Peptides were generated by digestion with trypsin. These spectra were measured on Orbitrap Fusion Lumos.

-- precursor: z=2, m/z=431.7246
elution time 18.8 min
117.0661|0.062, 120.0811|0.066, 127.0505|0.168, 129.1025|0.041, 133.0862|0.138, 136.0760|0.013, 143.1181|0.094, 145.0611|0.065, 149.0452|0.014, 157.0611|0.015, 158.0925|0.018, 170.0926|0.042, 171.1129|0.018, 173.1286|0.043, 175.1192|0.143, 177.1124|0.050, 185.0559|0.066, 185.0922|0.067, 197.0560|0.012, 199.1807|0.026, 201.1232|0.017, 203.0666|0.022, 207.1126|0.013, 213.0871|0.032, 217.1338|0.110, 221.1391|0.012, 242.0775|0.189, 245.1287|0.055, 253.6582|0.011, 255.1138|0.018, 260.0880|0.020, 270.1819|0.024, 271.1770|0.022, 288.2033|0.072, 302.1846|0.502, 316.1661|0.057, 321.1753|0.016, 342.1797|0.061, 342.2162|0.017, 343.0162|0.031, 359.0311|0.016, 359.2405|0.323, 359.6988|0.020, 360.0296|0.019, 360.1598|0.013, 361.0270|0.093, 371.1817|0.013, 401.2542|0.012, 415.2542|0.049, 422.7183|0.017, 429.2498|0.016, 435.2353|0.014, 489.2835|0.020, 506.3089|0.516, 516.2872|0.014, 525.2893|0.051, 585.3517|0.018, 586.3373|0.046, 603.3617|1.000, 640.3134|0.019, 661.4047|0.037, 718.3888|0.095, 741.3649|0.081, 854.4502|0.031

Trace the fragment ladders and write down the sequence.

Neutral precursor mass: 861.435 Da, from m/z 431.7246 at charge 2+.

Take water plus a proton (19.018) as the start and read the y series from the C-terminus:
y1 175.1192: +156.1014 = R
y2 288.2033: +113.0841 = L/I
y3 359.2405: +71.0372 = A
y4 506.3089: +147.0684 = F
y5 603.3617: +97.0528 = P
y6 718.3888: +115.0271 = D
Interval from the last y ion to the full peptide (MH+): 144.05 = a gap (could be G + S, in either order)

The b ladder begins at 1.007 (a proton) and is read from the N-terminus:
b2 145.0611: +144.0538 = a gap (could be G + S, in either order)
b3 260.0880: +115.0269 = D

Sequence with mass gaps: {144.0538}DPFALR. I and L are not distinguished.

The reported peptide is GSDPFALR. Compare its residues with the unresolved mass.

144.0538 = GS (calculated 144.053)
Whole peptide: calculated 861.434 Da, measured 861.435.

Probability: 99%
Fragment assignments:
  603.3617 y5
  506.3089 y4
  302.1846 y5^2+
  359.2405 y3
  242.0775 b3-H2O
  127.0505 b2-H2O
  175.1192 y1
  217.1338 internal PF-CO
  718.3888 y6
  288.2033 y2
  185.0922 internal DP-CO
  120.0811 imm F
  185.0559 internal SD-H2O
  145.0611 b2
  117.0661 a2
  316.1661 internal PFA
  245.1287 internal PF
  586.3373 y5-NH3
  213.0871 internal DP
  271.1770 y2-NH3
  203.0666 internal SD
  359.6988 y6^2+
  260.0880 b3
  489.2835 y4-NH3
  158.0925 y1-NH3
  422.7183 precursor-H2O^2+
  342.2162 y3-NH3
  429.2498 internal PFAL
  253.6582 y4^2+